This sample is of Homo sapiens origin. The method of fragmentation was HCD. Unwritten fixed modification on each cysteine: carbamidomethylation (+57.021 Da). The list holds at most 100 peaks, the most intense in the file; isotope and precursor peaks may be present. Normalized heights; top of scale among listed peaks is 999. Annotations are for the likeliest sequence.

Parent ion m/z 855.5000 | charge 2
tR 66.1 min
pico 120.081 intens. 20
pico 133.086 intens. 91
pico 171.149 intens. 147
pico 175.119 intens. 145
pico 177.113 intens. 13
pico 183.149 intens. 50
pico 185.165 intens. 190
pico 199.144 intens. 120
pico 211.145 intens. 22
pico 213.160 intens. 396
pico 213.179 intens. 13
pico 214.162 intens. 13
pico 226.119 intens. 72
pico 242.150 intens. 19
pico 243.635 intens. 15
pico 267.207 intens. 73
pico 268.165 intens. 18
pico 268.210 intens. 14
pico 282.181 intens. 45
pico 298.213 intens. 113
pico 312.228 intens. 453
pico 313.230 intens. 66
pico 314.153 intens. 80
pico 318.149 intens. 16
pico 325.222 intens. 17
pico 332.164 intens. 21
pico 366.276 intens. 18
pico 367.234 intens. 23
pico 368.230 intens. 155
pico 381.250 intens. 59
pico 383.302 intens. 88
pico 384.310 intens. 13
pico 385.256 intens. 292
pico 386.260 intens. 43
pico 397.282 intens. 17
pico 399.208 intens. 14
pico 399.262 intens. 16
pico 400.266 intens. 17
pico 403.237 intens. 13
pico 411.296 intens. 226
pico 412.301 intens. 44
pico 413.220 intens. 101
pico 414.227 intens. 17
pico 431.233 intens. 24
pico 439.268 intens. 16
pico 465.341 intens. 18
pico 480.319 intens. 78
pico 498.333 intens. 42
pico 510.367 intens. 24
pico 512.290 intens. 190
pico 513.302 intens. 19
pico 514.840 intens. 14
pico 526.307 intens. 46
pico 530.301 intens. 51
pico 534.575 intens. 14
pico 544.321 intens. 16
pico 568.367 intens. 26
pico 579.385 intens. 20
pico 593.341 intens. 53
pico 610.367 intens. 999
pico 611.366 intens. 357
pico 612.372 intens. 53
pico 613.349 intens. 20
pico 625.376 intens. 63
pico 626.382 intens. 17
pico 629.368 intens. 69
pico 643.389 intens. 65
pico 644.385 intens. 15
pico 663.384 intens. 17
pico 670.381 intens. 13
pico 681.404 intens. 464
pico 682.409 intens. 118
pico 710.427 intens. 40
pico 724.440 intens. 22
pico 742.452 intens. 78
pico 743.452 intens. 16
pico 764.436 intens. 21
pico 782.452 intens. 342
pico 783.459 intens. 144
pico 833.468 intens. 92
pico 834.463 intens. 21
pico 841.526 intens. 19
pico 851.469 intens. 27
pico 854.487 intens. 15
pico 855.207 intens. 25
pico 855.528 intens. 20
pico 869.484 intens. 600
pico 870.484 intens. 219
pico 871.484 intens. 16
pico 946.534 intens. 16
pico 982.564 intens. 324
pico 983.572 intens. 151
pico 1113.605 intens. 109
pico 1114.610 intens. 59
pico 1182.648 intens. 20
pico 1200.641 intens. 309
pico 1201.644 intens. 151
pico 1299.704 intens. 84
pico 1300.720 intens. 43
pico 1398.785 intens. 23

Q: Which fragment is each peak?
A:
| m/z | ion |
|---|---|
| 175.119 | y1 +R |
| 385.256 | y3 +PI |
| 610.367 | y5 +PQ |
| 681.404 | y6 +A |
| 782.452 | y7 +T |
| 869.484 | y8 +S |
| 982.564 | y9 +L |
| 1113.605 | y10 +M |
| 1200.641 | y11 +S |
| 1299.704 | y12 +V |
| 1398.785 | y13 +V |
| 213.160 | b2 +LV |
| 312.228 | b3 +V |
| 411.296 | b4 +V |
| 510.367 | b5 +V |
| 841.526 | b8 +SML |
| 368.230 | y3-NH3 |
| 593.341 | y5-NH3 |
| 764.436 | y7-H2O |
| 851.469 | y8-H2O |
| 579.385 | b6-H2O |
| 710.427 | b7-H2O |
| 185.165 | a2 |
| 383.302 | a4 |
| 171.149 | VV-CO internal |
| 183.149 | PI-CO internal |
| 199.144 | VV internal |
| 211.145 | PI internal |
| 226.119 | PQ internal |
| 298.213 | VVV internal |
| 314.153 | SML-H2O internal |
| 318.149 | VSM internal |
| 332.164 | SML internal |
| 397.282 | VVVV internal |
| 431.233 | VSML internal |
| 214.162 | b2 iso1 |
| 313.230 | b3 iso1 |
| 386.260 | y3 iso1 |
| 412.301 | b4 iso1 |
| 611.366 | y5 iso1 |
| 612.372 | y5 iso2 |
| 682.409 | y6 iso1 |
| 783.459 | y7 iso1 |
| 870.484 | y8 iso1 |
| 871.484 | y8 iso2 |
| 983.572 | y9 iso1 |
| 1114.610 | y10 iso1 |
| 1201.644 | y11 iso1 |

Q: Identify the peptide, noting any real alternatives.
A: LVVVVSMLSTAPQPIR, almost certain

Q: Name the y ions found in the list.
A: y1, y3, y5, y6, y7, y8, y9, y10, y11, y12 and y13.

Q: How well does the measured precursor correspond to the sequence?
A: m/z (calc) = 855.5028; error = -3.2 ppm.

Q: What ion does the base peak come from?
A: The m/z 610.367 peak is y5, meaning the last 5 residues (PQPIR), charge 1+.

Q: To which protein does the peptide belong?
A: ADP-ribosylation factor-binding protein GGA1 (GGA1, Q9UJY5), residues 541 to 556.